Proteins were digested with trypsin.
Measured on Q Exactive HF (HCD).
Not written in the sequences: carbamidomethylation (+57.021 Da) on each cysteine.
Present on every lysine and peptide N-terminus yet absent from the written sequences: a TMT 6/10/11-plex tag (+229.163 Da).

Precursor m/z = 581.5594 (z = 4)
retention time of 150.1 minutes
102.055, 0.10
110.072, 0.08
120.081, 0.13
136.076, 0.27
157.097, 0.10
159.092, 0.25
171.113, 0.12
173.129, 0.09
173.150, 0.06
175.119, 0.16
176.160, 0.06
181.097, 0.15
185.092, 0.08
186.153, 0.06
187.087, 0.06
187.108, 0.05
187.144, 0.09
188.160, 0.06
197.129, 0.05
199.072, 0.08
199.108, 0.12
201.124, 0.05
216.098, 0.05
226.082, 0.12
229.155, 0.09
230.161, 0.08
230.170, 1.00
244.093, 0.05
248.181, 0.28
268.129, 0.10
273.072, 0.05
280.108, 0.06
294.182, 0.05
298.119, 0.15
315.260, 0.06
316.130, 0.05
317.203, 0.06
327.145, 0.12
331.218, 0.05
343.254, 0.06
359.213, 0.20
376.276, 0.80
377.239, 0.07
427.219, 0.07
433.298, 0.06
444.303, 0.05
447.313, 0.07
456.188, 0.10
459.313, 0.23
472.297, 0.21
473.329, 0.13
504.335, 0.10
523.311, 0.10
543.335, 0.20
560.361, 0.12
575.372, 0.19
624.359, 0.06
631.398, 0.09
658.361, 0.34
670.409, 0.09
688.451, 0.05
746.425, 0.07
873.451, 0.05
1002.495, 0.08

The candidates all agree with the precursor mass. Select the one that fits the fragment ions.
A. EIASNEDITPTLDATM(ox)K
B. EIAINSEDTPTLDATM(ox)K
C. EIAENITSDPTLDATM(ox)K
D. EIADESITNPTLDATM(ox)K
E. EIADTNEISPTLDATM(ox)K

Answer: E (EIADTNEISPTLDATM(ox)K).

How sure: secure
Assigned peaks: y1 +K = 376.276 | y2 +M(ox) = 523.311 | y3 +T = 624.359 | b1 +E = 359.213 | b2 +I = 472.297 | b3 +A = 543.335 | b4 +D = 658.361 | b6 +TN = 873.451 | b7 +E = 1002.495 | y2-CH4SO = 459.313 | y3-CH4SO = 560.361 | y4-CH4SO = 631.398 | y5-CH4SO = 746.425 | a1 = 331.218 | a2 = 444.303 | int EISP = 427.219 | immonium E = 102.055 | tag ion = 230.170